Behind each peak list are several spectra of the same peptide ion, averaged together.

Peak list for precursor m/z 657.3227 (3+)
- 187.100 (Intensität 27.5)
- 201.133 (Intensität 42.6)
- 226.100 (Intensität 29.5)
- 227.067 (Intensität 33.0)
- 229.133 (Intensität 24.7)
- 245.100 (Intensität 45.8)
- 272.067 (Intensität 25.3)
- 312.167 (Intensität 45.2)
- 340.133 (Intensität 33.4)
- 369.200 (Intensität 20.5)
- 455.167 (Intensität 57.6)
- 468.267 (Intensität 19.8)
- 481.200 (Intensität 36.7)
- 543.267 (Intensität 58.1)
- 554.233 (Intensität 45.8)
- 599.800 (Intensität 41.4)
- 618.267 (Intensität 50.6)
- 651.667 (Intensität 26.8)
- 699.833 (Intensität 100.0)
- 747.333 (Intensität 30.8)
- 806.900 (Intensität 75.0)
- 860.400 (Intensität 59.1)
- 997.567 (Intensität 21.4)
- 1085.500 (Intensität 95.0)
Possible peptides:
1. EDIDVSILPQLEHC(+57.02)SSK [0.99]
Formula: C83H136N22O31S; Theoretical neutral mass: 1968.9463 Da; Backbone bonds with an ion: 8 of 16; Source protein: Gamma-aminobutyric acid type B receptor subunit 1 (Gabbr1, Q9Z0U4); Location: 747-763; Stretches of unproven order: E1-I3, D4-V5, S6-I7, P9-Q10, C14-K17
Annotated peaks: b(2)-H2O (227.067); b(4)-H2O (455.167); y(4) (481.200); y(9)++ (543.267); b(5)-H2O (554.233); y(10)++ (599.800); y(5) (618.267); precursor-NH3+++ (651.667); y(12)++ (699.833); y(6) (747.333); y(14)++ (806.900); y(7) (860.400); y(9) (1085.500)

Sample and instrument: Sample from Rattus norvegicus. The data were collected using CID fragmentation.